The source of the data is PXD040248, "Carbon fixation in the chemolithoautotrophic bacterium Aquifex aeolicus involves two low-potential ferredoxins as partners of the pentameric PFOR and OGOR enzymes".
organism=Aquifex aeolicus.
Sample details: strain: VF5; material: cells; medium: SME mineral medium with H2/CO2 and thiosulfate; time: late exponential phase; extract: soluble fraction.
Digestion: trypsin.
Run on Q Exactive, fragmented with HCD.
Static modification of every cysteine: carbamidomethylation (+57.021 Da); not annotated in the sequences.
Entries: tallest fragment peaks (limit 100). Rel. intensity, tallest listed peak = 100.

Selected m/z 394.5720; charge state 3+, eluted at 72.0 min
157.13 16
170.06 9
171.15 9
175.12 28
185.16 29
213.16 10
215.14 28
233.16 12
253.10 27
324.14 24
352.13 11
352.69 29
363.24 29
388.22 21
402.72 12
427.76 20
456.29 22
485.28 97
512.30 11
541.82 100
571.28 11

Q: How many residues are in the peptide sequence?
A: 10 amino acid residues.

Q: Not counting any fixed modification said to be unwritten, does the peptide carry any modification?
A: No, none.

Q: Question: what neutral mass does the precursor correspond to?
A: 1180.694 Da. Working: subtract the proton mass 1.00728 from the m/z, then multiply by 3.

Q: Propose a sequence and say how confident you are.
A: VLDEIRPALR - 99%

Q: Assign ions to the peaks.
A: 175.12 (y1), 185.16 (a2), 213.16 (b2), 363.24 (y6²⁺), 427.76 (y7²⁺), 456.29 (y4), 485.28 (y8²⁺), 541.82 (y9²⁺)